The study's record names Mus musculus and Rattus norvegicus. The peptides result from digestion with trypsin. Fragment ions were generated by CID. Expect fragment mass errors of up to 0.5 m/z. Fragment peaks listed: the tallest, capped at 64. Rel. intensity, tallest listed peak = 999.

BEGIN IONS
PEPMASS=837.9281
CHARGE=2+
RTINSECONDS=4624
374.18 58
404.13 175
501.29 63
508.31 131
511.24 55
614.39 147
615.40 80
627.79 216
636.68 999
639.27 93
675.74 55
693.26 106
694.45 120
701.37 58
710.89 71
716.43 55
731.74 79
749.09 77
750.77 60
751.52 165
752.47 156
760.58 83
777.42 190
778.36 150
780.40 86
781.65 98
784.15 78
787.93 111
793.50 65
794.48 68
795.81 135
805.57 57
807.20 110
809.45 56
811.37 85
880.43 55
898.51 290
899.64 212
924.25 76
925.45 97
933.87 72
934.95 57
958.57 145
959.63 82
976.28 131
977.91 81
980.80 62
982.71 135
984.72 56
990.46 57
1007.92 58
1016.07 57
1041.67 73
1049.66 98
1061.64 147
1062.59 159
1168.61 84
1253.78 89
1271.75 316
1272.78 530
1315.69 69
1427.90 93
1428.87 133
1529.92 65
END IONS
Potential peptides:
- [+27.9949]-DFLPLYFGWFLTK, probability 85%
Elemental formula: C87H115N15O19 | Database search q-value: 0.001 | Measured neutral mass: 1673.842 Da
Interpreted peaks: 404.13 (b3); 501.29 (b4); 508.31 (y4); 614.39 (b5); 636.68 (y10²⁺); 693.26 (y11²⁺); 694.45 (y5); 751.52 (y6); 777.42 (b6); 880.43 (y7-H2O); 898.51 (y7); 899.64 (y7 13C); 1061.64 (y8); 1253.78 (y10-H2O); 1271.75 (y10); 1427.90 (b11)